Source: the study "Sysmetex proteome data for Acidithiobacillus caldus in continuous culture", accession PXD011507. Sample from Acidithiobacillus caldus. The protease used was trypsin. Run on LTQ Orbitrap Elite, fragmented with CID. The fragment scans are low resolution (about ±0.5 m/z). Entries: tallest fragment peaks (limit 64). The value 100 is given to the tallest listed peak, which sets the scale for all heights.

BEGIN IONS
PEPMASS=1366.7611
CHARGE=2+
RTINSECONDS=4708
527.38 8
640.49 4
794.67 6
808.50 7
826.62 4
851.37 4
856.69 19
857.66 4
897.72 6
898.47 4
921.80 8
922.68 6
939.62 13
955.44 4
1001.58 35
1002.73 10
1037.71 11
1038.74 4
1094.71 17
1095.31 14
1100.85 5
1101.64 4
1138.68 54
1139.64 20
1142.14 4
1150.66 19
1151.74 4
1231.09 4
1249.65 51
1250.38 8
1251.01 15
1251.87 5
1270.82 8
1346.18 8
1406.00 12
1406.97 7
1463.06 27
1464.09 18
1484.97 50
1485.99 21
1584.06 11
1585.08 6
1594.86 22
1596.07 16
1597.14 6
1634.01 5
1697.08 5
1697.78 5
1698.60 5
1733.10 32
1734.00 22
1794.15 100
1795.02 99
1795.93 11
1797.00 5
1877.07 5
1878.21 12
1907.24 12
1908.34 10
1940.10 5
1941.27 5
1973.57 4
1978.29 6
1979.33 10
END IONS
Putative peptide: SVSSALPIAIPSFGPGLPGQPSVADVIR
Est. probability: 0.90
Formula: C124H202N32O37
Theoretical neutral mass: 2731.4909 Da
Precursor neutral mass: 2731.508 Da
Residues the ladder does not order: S1-L6, P7-I8, S12-F13, P15-L17, P18-Q20, P21-R28
Fragment matches: 527.38 (b6-18); 808.50 (b9-18); 826.62 (b9); 856.69 (y8); 857.66 (y8 isotope); 897.72 (y18^2); 921.80 (b10-18); 922.68 (b10-18 isotope); 939.62 (b10); 1094.71 (y22^2); 1138.68 (y11); 1139.64 (y11 isotope); 1270.82 (b13); 1406.00 (y14); 1463.06 (y15); 1464.09 (y15 isotope); 1594.86 (b17); 1697.08 (y17); 1794.15 (y18); 1795.02 (y18 isotope); 1877.07 (b20); 1907.24 (y19); 1908.34 (y19 isotope); 1978.29 (y20)